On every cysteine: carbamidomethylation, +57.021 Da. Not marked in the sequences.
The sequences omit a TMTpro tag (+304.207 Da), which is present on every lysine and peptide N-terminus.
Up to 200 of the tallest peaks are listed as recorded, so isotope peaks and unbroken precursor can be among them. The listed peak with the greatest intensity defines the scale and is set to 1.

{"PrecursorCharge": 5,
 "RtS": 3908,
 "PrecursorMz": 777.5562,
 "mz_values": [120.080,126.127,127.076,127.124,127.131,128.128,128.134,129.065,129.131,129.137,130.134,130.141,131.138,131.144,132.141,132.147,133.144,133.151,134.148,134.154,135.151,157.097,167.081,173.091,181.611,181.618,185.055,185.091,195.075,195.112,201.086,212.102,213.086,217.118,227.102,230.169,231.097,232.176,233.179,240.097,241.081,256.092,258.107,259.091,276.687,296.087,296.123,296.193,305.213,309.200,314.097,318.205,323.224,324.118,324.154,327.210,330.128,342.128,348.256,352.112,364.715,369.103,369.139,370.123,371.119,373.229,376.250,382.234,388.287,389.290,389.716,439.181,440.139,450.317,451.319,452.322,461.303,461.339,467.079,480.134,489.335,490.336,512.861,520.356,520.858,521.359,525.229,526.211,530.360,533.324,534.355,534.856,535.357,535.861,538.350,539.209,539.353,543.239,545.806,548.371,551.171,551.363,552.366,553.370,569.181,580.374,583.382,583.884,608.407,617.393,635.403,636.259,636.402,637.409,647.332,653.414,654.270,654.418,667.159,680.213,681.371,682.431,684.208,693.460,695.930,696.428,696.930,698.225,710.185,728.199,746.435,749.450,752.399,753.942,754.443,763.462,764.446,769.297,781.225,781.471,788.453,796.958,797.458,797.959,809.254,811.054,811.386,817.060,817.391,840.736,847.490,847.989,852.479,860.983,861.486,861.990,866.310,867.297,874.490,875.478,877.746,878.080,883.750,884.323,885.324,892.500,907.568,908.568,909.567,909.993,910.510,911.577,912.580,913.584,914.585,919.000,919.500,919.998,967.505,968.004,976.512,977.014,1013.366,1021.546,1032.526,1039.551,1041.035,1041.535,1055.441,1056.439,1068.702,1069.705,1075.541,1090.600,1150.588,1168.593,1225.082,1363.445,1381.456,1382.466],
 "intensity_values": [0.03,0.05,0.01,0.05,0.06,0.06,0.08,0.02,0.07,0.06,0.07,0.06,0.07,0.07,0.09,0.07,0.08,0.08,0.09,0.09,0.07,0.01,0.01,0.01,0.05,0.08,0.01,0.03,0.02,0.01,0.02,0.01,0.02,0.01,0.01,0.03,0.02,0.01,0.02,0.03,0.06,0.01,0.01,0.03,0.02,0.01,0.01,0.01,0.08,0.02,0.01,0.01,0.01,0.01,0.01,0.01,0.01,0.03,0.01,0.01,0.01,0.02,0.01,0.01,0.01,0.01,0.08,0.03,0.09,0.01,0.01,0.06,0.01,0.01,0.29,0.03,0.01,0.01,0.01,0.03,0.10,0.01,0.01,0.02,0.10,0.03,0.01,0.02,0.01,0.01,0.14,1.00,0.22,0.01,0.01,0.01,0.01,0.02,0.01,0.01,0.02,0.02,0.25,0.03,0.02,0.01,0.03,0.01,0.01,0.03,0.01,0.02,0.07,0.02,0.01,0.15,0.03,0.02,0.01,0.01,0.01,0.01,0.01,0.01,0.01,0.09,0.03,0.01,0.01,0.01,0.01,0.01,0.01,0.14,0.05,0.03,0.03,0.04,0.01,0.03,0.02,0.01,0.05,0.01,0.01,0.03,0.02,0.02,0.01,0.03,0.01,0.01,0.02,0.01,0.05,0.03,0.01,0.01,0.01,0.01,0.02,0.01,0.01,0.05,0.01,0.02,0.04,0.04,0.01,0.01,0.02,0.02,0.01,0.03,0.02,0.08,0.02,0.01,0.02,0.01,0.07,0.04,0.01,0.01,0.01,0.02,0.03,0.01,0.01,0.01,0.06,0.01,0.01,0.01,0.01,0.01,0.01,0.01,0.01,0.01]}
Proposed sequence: ALFKPPEDSQDDES[Phospho]DS[Phospho]DAEEEQTTK - secure, 99%
Modified residues: phosphorylation on S14 and phosphorylation on S16 | Molecular formula: C139[13C]21H252N32[15N]6O68P2 | Theoretical neutral mass: 3882.7431 Da | Backbone bonds with an ion: 19 of 24 | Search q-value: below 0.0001 | From protein: THO complex subunit 5 (THOC5, Q13769) | Residues: 299-323 | Observed mass: 3882.745 Da
Peak labels:
120.080 immonium F
126.127 reporter ion
127.124 reporter ion
127.131 reporter ion
128.128 reporter ion
128.134 reporter ion
129.131 reporter ion
129.137 reporter ion
130.134 reporter ion
130.141 reporter ion
131.138 reporter ion
131.144 reporter ion
132.141 reporter ion
132.147 reporter ion
133.144 reporter ion
133.151 reporter ion
134.148 reporter ion
134.154 reporter ion
135.151 reporter ion
173.091 int(AE-CO)
195.112 int(PP)
201.086 int(AE)
227.102 int(PE)
231.097 int(EE-CO)
240.097 int(EQ-H2O)
241.081 int(EE-H2O)
258.107 int(EQ)
259.091 int(EE)
276.687 y2²⁺
305.213 whole tag
318.205 y3-H2O²⁺
324.118 int(PED-H2O)
324.154 int(PPE)
327.210 y3²⁺
330.128 int(AEE)
342.128 int(PED)
348.256 a1
376.250 b1
382.234 y4-H2O²⁺
439.181 int(PPED)
451.319 y1
452.322 y1 isotope
461.339 a2
489.335 b2
490.336 b2 isotope
526.211 int(PPEDS)
530.360 int(KP)
534.355 y2-H2O
534.856 b4²⁺
535.357 b4²⁺ isotope
535.861 b4²⁺ 2nd isotope
552.366 y2
553.370 y2 isotope
580.374 int(FK)
583.382 b5²⁺
583.884 b5²⁺ isotope
608.407 a3
635.403 y3-H2O
636.402 b3
637.409 b3 isotope
653.414 y3
654.270 int(PPEDSQ)
654.418 y3 isotope
693.460 int(LFK)
696.428 b7²⁺
696.930 b7²⁺ isotope
753.942 b8²⁺
754.443 b8²⁺ isotope
763.462 y4-H2O
764.446 y4-NH3
781.471 y4
788.453 b9-H2O²⁺
797.458 b9²⁺
797.959 b9²⁺ isotope
852.479 b10-H2O²⁺
861.486 b10²⁺
861.990 b10²⁺ isotope
892.500 y5-H2O
909.993 b11-H2O²⁺
910.510 y5
919.000 b11²⁺
919.500 b11²⁺ isotope
919.998 b11²⁺ 2nd isotope
967.505 b12-H2O²⁺
968.004 b12-H2O²⁺ isotope
976.512 b12²⁺
977.014 b12²⁺ isotope
1021.546 y6-H2O
1032.526 b13-NH3²⁺
1039.551 y6
1041.035 b13²⁺
1041.535 b13²⁺ isotope
1068.702 b4
1069.705 b4 isotope
1075.541 b14-H3PO4²⁺
1150.588 y7-H2O
1168.593 y7

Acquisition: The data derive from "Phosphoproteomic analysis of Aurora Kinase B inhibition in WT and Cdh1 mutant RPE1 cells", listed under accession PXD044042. The sample was taken from Homo sapiens. The sample: strain: RPE1; material: cells; tmt mix: wild type and Cdh1 mutant, barasertib and untreated. Digested with trypsin. Instrument: Orbitrap Eclipse (fragmentation by HCD).